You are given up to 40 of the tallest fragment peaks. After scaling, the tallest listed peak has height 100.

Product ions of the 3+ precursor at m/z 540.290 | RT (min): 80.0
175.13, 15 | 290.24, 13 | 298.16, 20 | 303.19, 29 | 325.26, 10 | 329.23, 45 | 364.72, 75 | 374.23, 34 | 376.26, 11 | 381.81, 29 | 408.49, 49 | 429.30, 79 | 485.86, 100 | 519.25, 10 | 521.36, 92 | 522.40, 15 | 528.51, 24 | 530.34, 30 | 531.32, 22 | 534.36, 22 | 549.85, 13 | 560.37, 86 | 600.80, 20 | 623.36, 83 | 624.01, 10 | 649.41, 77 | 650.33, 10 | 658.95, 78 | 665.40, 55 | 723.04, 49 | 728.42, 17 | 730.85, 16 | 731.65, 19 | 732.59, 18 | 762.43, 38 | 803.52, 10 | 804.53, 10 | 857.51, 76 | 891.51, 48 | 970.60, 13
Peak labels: 485.86 b7++, 521.36 y4, 560.37 b3, 623.36 b9++, 429.30 b6++, 658.95 b10++, 649.41 y5, 857.51 b6, 723.04 b11++, 891.51 y7, 762.43 y6, 374.23 y3, 530.34 y9++, 381.81 y6++, 303.19 y2, 534.36 prec-H2O+++, 728.42 b5, 175.13 y1, 522.40 y4 isotope, 970.60 b7, 549.85 b8++, 650.33 y5 isotope, 325.26 y5++
Likeliest peptide: [TMT6plex]-AMQPAEIQFAQR
Match confidence: 99%
Modified residues: a TMT 6/10/11-plex tag on the N-terminus
Molecular formula: C68[13C]4H116N19[15N]O20S
Share of listed intensity explained: 71%
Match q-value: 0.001
Protein match: Ribosomal RNA processing protein 1 homolog B (RRP1B, Q14684)
Residues: 4-15
Neutral mass: 1617.848 Da
Order taken from the database: A1-Q3, P4-A5

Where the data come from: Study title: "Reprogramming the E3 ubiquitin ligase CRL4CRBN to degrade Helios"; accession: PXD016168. The biological source of the sample is Homo sapiens. Recorded for this sample: run type: fraction series; strain: Jurkat; material: cells; health: T-cell acute lymphoblastic leukemia cell line; time: 4 hours; tmt channels: vehicle (DMSO) x3, ALV1 1 µM, ALV2 1 µM; fraction: 12. Proteins were digested with trypsin. Instrument: Orbitrap Fusion Lumos (fragmentation by CID). Fragment masses are of low resolution, good to about 0.5 m/z.